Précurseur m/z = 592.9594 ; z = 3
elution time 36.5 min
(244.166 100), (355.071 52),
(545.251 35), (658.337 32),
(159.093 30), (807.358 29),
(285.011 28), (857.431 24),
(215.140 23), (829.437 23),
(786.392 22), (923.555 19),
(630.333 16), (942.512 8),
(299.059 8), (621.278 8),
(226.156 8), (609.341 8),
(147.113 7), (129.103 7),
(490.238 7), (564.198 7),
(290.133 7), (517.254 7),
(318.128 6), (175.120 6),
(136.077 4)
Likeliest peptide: [Delta:H(2)C(2)]-RM[Oxidation]NTLQAIWMMDPK (prob. 85%); else something else (prob. 15%)
Calculated monoisotopic mass: 1775.8521 Da
Precursor error: +2.4 ppm
Share of listed intensity explained: 72%
Protein match: Heat shock protein 75 kDa, mitochondrial (TRAP1, Q12931)
Location: 291-304
Species: Homo sapiens
Measured neutral mass: 1775.856 Da
Labelled peaks:
129.10 y1-H2O
147.11 y1
159.09 immonium W
215.14 int(TL)
226.16 y2-H2O
244.17 y2
290.13 int(WM-CO)
318.13 int(WM)
490.24 y4
517.25 a4
545.25 b4
564.20 int(WMMD)
621.28 y5
658.34 b5
786.39 b6
807.36 y6
829.44 a7
857.43 b7

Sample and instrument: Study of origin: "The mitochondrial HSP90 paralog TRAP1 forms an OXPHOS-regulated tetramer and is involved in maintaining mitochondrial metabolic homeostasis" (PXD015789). Material from Homo sapiens was analysed. The sample: strain: HEK293T; material: mitochondrial lysate pull-down; treatment: bait: TRAP1 E115A/R402A (low ATPase). The digest was prepared with trypsin. Recorded with HCD fragmentation (instrument: Q Exactive).